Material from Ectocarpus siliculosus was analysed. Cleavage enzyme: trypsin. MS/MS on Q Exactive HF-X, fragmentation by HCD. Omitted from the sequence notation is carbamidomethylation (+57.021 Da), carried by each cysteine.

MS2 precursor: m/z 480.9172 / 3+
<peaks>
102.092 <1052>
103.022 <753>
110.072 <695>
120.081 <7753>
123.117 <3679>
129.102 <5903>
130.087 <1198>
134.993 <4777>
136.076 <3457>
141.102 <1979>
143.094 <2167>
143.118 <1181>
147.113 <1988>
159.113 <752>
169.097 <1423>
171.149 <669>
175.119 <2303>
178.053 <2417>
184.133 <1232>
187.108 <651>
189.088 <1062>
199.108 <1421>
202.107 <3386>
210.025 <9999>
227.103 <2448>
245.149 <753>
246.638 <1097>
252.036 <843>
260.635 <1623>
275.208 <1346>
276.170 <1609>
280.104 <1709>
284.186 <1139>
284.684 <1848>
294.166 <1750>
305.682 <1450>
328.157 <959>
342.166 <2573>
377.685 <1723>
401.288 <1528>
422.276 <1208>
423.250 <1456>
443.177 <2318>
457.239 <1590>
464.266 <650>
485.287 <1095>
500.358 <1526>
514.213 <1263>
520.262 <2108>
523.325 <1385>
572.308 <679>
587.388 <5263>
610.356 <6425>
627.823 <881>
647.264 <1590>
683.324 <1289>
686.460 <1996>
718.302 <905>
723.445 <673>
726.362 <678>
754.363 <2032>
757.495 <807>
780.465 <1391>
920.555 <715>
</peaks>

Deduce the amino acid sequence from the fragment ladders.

The precursor at m/z 480.9172 with charge 3+ has a neutral mass of 1439.730 Da.

Take water plus a proton (19.018) as the start and read the y series from the C-terminus:
y1 147.113: +128.095 = K
y2 275.208: +128.095 = K
y3 422.276: +147.068 = F
y4 523.325: +101.049 = T
y5 610.356: +87.031 = S
y6 723.445: +113.089 = L/I
y7 780.465: +57.020 = G
Final y -> MH+: 660.27 = a stretch that the mass alone does not identify

b series, N-terminal end first, starting from the mass of a proton (1.007):
b2 169.097: +168.090 = maybe A + P; order not shown
b? 514.213: +345.116 = a stretch that the mass alone does not identify
b? 718.302: +204.089 = maybe F + G; order not shown

Between the cleavages of b 514.213 and y 780.465, by the precursor mass: 147.07 = F

Putting the steps together: (168.090 Da)(345.116 Da)FGLSTFKK. This is not a full sequence. L is written for L/I.

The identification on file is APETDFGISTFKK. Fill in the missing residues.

AP accounts for the 168.090 gap (calc. 168.090).
ETD accounts for the 345.116 gap (calc. 345.117).
Total: 1439.730 Da calculated, 1439.730 Da from the precursor.

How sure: 99%
Fragment assignments:
120.081 → imm F
129.102 → y1-18
130.087 → y1-17
141.102 → a2
147.113 → y1
169.097 → b2
275.208 → y2
305.682 → y5^2
422.276 → y3
443.177 → int. PETD
457.239 → y12^3
464.266 → y8^2
514.213 → b5
523.325 → y4
572.308 → y10^2
610.356 → y5
627.823 → y11-18^2
647.264 → int. PETDFG
718.302 → b7
723.445 → y6
780.465 → y7
Probably mixed in: RHPEYAVSVLLR, charge 3, m/z 480.61; its peaks: y1 175.119, b2 294.166, y3 401.288, y4 500.358, b4 520.262, y5 587.388, b5 683.324, y6 686.460, b6 754.363, y7 757.495, y8 920.555